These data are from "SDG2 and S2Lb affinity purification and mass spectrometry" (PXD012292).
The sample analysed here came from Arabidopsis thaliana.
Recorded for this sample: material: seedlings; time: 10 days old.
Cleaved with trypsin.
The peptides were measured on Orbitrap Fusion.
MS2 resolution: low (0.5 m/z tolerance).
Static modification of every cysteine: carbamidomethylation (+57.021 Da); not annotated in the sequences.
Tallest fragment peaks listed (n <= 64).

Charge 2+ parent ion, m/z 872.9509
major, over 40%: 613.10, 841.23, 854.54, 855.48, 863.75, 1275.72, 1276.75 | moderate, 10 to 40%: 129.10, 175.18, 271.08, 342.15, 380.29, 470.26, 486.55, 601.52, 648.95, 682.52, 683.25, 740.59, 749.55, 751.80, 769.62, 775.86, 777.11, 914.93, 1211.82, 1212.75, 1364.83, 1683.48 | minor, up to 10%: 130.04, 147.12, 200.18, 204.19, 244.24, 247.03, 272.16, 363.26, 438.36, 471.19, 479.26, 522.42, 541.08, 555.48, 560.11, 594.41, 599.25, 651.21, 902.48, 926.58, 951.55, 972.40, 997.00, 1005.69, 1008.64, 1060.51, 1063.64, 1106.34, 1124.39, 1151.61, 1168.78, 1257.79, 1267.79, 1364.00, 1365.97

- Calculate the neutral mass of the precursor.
  It is 1743.887 Da, since (m/z − 1.00728) × 2 gives that value.

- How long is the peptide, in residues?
  It contains 17 residues.

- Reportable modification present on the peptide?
  Yes, modified as follows: oxidation on M13.

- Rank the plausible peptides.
  AAQAKPVQGVLGM[Oxidation]DSEK
Certainty: high, 99%
Could also be: none in contention

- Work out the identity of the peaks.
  {"147.12": "y(1)", "363.26": "y(3)", "682.52": "y(6)", "951.55": "y(9)", "1275.72": "y(12)", "271.08": "b(3)", "342.15": "b(4)", "470.26": "b(5)", "1063.64": "b(11)", "1267.79": "b(13)", "129.10": "y(1)-H2O", "1257.79": "y(12)-H2O", "1364.83": "b(14)-H2O", "863.75": "prec-H2O++", "1276.75": "y(12) 13C", "1365.97": "b(14)-H2O 13C"}

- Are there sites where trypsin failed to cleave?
  Count: 0.

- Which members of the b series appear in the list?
  b3, b4, b5, b11 and b13.

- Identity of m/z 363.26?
  m/z 363.26 is due to y(3), that is, the last 3 residues (SEK), charge 1+.